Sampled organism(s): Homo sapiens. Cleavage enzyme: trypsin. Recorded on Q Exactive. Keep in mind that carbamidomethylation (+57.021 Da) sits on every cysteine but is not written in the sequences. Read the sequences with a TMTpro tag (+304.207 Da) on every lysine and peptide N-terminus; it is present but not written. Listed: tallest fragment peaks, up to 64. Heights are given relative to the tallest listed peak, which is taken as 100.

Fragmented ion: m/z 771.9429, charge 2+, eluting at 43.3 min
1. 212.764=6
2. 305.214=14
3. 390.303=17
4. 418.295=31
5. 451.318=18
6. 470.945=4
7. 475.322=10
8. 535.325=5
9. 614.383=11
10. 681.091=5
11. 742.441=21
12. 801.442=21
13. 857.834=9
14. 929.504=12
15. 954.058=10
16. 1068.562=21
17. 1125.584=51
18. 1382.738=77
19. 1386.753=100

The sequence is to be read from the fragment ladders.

In neutral form, the 2+ precursor at m/z 771.9429 has a mass of 1541.871 Da.

Beginning at water plus a proton (19.018), read the y ions from the C-terminus:
y1 451.318: +432.300 = K(+304.21)
y2 614.383: +163.065 = Y
y3 742.441: +128.058 = Q
y? 1068.562: +326.121 = a gap consistent with Y + Y
y? 1125.584: +57.022 = G
Delta mass, final y ion to intact peptide (MH+): 417.29 = L/I with the terminal +304.21

For the b series, read from the N-terminus and start from a proton (1.007):
b1 418.295: +417.288 = L/I with the terminal +304.21
b2 475.322: +57.027 = G
b? 801.442: +326.120 = a gap consistent with Y + Y
b? 929.504: +128.062 = Q
Taking water and the last b ion from MH+ leaves 595.36 = a gap, perhaps K(+304.21) + Y

Sequence with mass gaps: LG[326.120 Da]QYK. Leu and Ile weigh the same, so both are written L.

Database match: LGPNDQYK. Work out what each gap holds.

326.120 Da is PND, whose residues add up to 326.123.
The whole peptide comes to 1541.870 Da, against 1541.871 measured.

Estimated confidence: 99%
Assigned peaks:
m/z 305.214: tag ion
m/z 390.303: a(1)
m/z 418.295: b(1)
m/z 451.318: y(1)
m/z 475.322: b(2)
m/z 614.383: y(2)
m/z 742.441: y(3)
m/z 801.442: b(5)
m/z 929.504: b(6)
m/z 1068.562: y(6)
m/z 1125.584: y(7)